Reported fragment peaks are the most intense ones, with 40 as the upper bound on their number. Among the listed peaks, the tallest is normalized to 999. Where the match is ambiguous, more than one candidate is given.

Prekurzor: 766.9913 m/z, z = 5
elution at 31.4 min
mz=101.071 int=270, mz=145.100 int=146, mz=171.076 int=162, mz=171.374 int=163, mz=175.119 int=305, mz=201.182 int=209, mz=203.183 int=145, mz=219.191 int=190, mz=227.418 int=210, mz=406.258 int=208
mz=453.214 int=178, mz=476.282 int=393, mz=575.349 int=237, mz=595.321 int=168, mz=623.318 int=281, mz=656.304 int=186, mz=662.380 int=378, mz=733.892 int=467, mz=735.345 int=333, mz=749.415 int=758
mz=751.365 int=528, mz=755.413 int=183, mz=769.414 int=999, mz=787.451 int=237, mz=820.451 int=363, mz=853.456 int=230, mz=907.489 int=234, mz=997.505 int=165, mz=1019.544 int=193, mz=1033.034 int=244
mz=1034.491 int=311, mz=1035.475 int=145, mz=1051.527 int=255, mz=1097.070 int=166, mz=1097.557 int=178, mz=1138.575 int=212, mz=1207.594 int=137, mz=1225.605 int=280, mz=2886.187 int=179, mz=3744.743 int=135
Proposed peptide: [+304.2054]-TC[+57.0215]GQPADK[+304.2054]APASGSGAQVGGSISSGSSASSVTVTR (prob. 99%)
Mods: an iTRAQ 8-plex tag on the N-terminus, carbamidomethylation on C2 and an iTRAQ 8-plex tag on K8
Calculated mass: 3829.9326 Da
Precursor error: -3.2 ppm
Neutral mass: 3829.920 Da
Termini: one end was not made by the enzyme
Explained peaks:
101.071,Imm-Q
175.119,y1
406.258,b1
476.282,y4
575.349,y5
595.321,a3
623.318,b3
662.380,y6
733.892,b8^2+
749.415,y7
751.365,b4
769.414,b9^2+
820.451,y8
853.456,b11^2+
907.489,y9
997.505,b15^2+
1033.034,b16^2+
1034.491,b7
1051.527,y11
1097.070,b17^2+
1138.575,y12
1207.594,y13-H2O
1225.605,y13

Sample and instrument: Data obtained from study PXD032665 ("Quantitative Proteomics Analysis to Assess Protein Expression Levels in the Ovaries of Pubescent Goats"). Sample organism: Capra hircus. Protein cleavage by trypsin. MS/MS acquired on Q Exactive HF.